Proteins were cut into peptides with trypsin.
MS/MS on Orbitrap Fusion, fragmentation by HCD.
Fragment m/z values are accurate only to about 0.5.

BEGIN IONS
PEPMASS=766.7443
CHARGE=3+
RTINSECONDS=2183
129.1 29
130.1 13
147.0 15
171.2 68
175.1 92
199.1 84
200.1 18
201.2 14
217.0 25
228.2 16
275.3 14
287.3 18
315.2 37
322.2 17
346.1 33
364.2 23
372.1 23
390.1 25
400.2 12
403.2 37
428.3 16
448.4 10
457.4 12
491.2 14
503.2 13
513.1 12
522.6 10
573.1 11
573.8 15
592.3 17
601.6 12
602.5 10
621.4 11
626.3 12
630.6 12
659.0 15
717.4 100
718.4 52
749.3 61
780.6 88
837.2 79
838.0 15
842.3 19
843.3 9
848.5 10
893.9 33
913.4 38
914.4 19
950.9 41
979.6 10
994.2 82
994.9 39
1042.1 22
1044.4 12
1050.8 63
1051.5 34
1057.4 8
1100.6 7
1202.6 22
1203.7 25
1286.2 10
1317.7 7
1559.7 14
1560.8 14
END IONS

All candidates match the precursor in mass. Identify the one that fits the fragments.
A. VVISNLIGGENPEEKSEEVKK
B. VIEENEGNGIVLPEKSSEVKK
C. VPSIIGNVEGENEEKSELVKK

The answer is VVISNLIGGENPEEKSEEVKK, option A. Counting the matched b and y ions gives 17 for A, 7 for B and 8 for C.

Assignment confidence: almost certain
Annotation: 129.1 -> y(1)-H2O, 147.0 -> y(1), 171.2 -> a(2), 199.1 -> b(2), 275.3 -> y(2), 503.2 -> y(4), 513.1 -> b(5), 601.6 -> y(10)(2+), 626.3 -> b(6), 659.0 -> y(11)(2+), 717.4 -> b(14)-H2O(2+), 780.6 -> y(14)(2+), 837.2 -> y(15)(2+), 893.9 -> y(16)(2+), 950.9 -> y(17)(2+), 994.2 -> y(18)(2+), 1050.8 -> y(19)(2+), 1100.6 -> y(20)(2+), 1202.6 -> y(10), 1559.7 -> y(14), 1560.8 -> y(14) iso1